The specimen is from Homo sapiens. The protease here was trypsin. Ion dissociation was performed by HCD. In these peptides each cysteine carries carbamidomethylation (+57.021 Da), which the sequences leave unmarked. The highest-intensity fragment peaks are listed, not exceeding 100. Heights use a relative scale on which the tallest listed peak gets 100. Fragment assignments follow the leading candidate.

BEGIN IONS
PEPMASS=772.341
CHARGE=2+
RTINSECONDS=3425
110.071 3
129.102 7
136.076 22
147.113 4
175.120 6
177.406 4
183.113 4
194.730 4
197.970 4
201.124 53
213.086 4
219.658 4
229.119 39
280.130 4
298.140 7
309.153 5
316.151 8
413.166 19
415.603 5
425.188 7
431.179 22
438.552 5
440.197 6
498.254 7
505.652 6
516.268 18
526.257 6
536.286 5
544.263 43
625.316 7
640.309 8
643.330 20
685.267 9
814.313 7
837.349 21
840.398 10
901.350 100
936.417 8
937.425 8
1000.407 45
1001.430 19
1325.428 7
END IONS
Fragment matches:
147.113	y1
425.188	y3
685.267	y5
814.313	y6
901.350	y7
1000.407	y8
229.119	b2
316.151	b3
431.179	b4
544.263	b5
643.330	b6
129.102	y1-H2O
837.349	y7-CH4SO
936.417	y8-CH4SO
298.140	b3-H2O
413.166	b4-H2O
526.257	b5-H2O
625.316	b6-H2O
201.124	a2
516.268	a5
937.425	y8-CH4SO M+1
Sequence: DLSDLVSEMEM[Oxidation]MK
Probability correct: 50%
Competing matches: DLSDLVSEMEMM[Oxidation]K (45%)
Precursor neutral mass: 1542.667 Da